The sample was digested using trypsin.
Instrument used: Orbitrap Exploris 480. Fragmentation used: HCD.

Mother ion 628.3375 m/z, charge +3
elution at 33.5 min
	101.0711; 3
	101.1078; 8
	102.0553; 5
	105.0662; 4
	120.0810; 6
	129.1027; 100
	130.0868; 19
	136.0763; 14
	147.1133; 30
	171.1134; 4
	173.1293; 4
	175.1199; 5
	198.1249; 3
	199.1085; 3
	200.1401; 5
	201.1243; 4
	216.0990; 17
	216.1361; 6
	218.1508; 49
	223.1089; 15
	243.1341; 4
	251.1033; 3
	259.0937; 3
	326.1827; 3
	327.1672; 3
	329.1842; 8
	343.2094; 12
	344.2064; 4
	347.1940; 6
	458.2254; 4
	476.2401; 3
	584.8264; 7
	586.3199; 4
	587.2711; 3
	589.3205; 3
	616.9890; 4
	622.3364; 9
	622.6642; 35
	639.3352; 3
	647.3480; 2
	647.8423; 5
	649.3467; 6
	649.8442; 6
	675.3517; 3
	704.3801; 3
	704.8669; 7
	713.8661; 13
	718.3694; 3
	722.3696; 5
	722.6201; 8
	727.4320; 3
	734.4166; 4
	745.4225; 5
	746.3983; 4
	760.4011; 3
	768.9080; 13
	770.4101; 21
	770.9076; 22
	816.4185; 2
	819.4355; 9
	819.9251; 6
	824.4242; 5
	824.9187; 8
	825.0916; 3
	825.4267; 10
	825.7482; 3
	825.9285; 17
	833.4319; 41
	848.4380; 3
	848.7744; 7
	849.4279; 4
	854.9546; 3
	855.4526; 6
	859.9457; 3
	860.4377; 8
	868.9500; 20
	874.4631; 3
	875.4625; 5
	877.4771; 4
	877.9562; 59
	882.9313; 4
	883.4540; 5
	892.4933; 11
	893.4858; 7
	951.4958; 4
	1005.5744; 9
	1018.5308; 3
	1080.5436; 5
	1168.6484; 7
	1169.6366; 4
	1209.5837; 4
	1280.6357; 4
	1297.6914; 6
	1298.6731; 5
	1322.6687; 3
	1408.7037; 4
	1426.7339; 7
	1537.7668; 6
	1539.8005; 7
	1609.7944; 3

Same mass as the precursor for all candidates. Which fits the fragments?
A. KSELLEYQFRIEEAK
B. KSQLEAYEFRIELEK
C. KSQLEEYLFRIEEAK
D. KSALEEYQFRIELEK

C

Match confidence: 0.99
Peak identities:
101.0711 imm Q
101.1078 a1
102.0553 imm E
120.0810 imm F
129.1027 y1-H2O
130.0868 y1-NH3
136.0763 imm Y
147.1133 y1
198.1249 b2-H2O
199.1085 b2-NH3
200.1401 y2-H2O
201.1243 y2-NH3
216.0990 SQ internal
216.1361 b2
218.1508 y2
243.1341 LE internal
259.0937 EE internal
326.1827 b3-H2O
327.1672 b3-NH3
329.1842 y3-H2O
347.1940 y3
458.2254 y4-H2O
476.2401 y4
584.8264 y9²⁺
586.3199 b5
589.3205 y5
622.3364 parent-H2O³⁺
622.6642 parent-NH3³⁺
639.3352 b10-NH3²⁺
647.8423 b10²⁺
649.3467 y10²⁺
649.8442 y10²⁺+i
704.3801 b11²⁺
704.8669 y11-H2O²⁺
713.8661 y11²⁺
745.4225 y6
760.4011 b12-NH3²⁺
768.9080 b12²⁺
770.4101 y12²⁺
770.9076 y12²⁺+i
824.4242 b13-H2O²⁺
824.9187 b13-NH3²⁺
825.4267 y13-H2O²⁺
825.9285 y13-NH3²⁺
833.4319 b13²⁺
859.9457 b14-H2O²⁺
860.4377 b14-NH3²⁺
868.9500 b14²⁺
875.4625 y7-NH3
877.9562 y14²⁺
892.4933 y7
1005.5744 y8
1168.6484 y9
1297.6914 y10
1408.7037 y11-H2O
1426.7339 y11
1539.8005 y12